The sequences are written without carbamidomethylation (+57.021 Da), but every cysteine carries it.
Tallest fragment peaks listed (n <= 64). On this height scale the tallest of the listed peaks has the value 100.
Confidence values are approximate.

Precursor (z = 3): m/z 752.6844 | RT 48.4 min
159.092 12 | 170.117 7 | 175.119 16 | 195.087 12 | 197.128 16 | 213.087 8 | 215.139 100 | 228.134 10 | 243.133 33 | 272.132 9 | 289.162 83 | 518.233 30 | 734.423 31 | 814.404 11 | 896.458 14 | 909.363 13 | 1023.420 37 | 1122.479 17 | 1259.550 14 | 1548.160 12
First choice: EIINVGHSFHVNFEDNDNR
How sure: 0.90
Molecular formula: C97H142N30O33 | Theoretical neutral mass: 2255.0356 Da | Explained intensity: 77% | Protein: Carbonic anhydrase 1 (CA1, P00915) | Protein positions: 59-77 | Organism: Homo sapiens
What each peak is: 175.119 is y1; 195.087 is int. GH; 215.139 is a2; 228.134 is int. IN; 243.133 is b2; 272.132 is y2-NH3; 289.162 is y2; 518.233 is y4; 909.363 is y7; 1023.420 is y8; 1122.479 is y9; 1259.550 is y10

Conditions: The sample was sourced from Homo sapiens. Recorded for this sample: material: skin, inner arm (sun-protected); extract: cellular fraction (NaCl/CHAPS). Proteolytic enzyme: trypsin. Which instrument? LTQ Orbitrap Velos.